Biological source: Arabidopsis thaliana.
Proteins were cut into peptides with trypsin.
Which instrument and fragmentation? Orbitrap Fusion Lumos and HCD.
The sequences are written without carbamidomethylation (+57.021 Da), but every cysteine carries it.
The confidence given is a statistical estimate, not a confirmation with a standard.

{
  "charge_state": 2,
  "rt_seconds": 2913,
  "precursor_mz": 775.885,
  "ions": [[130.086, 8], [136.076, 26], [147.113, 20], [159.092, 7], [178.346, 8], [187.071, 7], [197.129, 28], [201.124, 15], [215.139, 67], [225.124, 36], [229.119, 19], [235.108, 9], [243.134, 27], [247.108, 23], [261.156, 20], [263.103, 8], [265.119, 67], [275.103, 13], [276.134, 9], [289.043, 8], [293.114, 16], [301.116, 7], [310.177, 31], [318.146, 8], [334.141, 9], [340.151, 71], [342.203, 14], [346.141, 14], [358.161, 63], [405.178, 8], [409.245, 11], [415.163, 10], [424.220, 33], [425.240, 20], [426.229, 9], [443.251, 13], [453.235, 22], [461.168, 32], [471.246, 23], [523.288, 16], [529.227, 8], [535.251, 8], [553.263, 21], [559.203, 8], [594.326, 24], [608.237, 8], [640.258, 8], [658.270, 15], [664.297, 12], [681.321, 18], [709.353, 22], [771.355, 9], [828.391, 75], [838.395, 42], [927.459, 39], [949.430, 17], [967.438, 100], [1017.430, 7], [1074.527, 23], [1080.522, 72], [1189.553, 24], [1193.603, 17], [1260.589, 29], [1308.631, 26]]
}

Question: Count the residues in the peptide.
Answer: Residues: 13.

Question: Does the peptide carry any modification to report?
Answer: None to report.

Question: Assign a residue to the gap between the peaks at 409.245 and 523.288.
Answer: Gap 114.043: asparagine (N), residue mass 114.043.

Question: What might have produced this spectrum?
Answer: ELDLLEEDANVYK [confident]

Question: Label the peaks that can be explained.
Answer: 130.09 y1-NH3, 136.08 imm. Y, 147.11 y1, 187.07 internal DA, 201.12 internal LD-CO, 215.14 a2, 225.12 b2-H2O, 229.12 internal LD, 243.13 b2, 301.12 internal DAN, 310.18 y2, 340.15 b3-H2O, 342.20 internal LDL, 358.16 b3, 409.25 y3, 443.25 a4, 453.24 b4-H2O, 471.25 b4, 523.29 y4, 594.33 y5, 709.35 y6, 838.40 y7, 949.43 y8-H2O, 967.44 y8, 1080.52 y9, 1193.60 y10, 1308.63 y11
Likely also present: EYADFVFQEYGGK, charge 2, m/z 776.85; its peaks: 261.16 y3, 293.11 b2, 424.22 y4, 553.26 y5, 681.32 y6, 828.39 y7, 927.46 y8, 1074.53 y9, 1189.55 y10, 1260.59 y11